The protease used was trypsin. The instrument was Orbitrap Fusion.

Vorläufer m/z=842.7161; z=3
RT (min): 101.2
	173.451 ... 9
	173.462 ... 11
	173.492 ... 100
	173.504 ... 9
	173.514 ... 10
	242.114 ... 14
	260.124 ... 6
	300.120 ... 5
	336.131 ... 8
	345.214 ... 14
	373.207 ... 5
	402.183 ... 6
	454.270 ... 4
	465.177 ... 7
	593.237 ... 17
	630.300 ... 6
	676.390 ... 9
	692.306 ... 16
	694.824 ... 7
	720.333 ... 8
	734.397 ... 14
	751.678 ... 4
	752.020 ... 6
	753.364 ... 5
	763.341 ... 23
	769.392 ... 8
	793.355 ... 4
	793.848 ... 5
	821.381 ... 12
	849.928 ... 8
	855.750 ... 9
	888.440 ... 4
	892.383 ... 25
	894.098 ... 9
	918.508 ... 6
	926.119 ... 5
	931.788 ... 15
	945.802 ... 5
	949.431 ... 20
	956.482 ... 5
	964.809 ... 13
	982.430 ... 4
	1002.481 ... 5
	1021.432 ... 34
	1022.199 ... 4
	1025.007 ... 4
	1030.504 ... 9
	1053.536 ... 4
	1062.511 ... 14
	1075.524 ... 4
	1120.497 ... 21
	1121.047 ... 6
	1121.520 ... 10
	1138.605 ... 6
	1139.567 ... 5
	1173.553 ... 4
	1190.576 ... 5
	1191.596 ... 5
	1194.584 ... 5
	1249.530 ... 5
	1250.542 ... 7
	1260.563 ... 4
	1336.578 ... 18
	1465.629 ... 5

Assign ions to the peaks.
336.131 (y2 +C(+58.01)R), 465.177 (y3 +E), 593.237 (y4 +Q), 692.306 (y5 +V), 763.341 (y6 +A), 892.383 (y7 +E), 1021.432 (y8 +E), 1120.497 (y9 +V), 1249.530 (y10 +E), 1336.578 (y11 +S), 720.333 (b6), 821.381 (b7 +T), 949.431 (b8 +Q), 1062.511 (b9 +L), 1190.576 (b10 +Q), 753.364 (b13++ +SEV), 402.183 (b7-H2O++), 1173.553 (b10-NH3), 630.300 (b11-H2O++), 694.824 (b12-H2O++), 1250.542 (y10 iso1)

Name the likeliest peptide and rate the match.
KM(+15.99)ESDLTQLQSEVEEAVQEC(+58.01)R (0.99)

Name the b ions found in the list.
b6, b7, b8, b9, b10 and b13.

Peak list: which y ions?
y2, y3, y4, y5, y6, y7, y8, y9, y10 and y11.